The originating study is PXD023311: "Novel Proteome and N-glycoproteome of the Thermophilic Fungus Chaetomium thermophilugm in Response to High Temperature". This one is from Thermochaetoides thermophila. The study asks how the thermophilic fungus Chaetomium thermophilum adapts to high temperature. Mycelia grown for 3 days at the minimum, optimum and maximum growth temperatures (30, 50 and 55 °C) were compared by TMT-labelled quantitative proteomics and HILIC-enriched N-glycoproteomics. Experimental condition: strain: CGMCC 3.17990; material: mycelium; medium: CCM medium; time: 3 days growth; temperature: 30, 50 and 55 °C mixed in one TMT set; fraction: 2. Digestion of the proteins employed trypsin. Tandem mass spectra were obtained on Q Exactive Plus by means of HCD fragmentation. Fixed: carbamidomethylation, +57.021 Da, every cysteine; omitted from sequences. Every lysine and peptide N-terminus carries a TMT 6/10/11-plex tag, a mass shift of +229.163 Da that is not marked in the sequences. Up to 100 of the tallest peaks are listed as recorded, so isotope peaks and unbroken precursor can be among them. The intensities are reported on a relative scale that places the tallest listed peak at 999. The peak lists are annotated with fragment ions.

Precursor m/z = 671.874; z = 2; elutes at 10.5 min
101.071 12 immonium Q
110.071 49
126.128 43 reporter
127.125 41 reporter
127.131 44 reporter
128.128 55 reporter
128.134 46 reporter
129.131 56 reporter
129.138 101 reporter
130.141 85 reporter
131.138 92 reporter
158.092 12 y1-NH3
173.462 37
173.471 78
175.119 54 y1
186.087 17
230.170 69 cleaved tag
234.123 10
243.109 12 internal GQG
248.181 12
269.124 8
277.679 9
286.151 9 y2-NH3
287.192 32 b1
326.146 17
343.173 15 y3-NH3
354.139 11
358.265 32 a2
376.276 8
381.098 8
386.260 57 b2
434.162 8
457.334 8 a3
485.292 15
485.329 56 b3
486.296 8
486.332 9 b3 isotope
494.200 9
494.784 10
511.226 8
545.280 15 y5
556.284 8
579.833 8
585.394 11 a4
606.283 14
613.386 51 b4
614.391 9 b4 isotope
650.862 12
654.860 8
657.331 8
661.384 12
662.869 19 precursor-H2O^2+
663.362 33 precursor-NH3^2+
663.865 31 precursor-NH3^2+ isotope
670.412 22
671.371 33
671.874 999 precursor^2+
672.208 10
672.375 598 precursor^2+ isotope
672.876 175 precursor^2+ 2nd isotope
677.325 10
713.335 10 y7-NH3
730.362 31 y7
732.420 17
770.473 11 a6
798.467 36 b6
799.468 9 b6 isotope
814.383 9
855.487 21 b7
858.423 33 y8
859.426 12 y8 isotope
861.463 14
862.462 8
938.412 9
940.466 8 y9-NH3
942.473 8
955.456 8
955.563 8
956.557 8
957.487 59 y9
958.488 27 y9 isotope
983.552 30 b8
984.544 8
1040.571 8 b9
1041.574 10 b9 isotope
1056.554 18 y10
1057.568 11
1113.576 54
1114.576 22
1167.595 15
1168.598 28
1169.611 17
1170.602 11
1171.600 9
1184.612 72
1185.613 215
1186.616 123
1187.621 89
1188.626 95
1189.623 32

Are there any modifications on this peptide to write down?
No, none to report.

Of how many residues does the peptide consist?
It has 11 residues.

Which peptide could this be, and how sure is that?
GVVQGQGQGQR
Confidence: near certain
Could also be: none

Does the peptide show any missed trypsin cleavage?
None present.

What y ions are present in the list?
y1, y5, y7, y8, y9 and y10.